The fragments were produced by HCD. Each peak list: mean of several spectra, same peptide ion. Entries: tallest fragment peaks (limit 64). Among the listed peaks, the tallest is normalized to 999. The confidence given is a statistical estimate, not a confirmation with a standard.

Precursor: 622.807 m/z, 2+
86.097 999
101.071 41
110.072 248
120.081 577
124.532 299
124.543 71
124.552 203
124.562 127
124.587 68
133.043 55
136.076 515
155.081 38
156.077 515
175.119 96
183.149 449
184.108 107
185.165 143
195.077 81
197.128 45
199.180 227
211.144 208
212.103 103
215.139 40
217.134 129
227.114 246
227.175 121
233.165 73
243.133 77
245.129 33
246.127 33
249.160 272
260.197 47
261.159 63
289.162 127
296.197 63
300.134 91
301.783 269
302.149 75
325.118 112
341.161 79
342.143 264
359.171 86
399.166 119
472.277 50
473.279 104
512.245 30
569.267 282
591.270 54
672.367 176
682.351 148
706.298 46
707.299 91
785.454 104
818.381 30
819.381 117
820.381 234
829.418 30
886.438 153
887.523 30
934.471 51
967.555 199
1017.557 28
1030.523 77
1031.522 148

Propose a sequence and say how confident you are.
{"NPFGFIGGIDAH": "99%"}

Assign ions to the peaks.
Imm-L/I at 86.10 | Imm-H at 110.07 | Imm-F at 120.08 | y1 at 156.08 | a2 at 184.11 | b2-NH3 at 195.08 | b2 at 212.10 | int(PF-CO) at 217.13 | y2 at 227.11 | int(FI-CO) at 233.17 | int(PF) at 245.13 | int(FI) at 261.16 | int(PFG) at 302.15 | b3-H2O at 341.16 | y3 at 342.14 | b3 at 359.17 | b4-NH3 at 399.17 | y5 at 512.25 | y6 at 569.27 | y7 at 682.35 | y8 at 829.42 | y9 at 886.44

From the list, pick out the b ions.
b2 and b3.

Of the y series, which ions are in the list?
y1, y2, y3, y5, y6, y7, y8 and y9.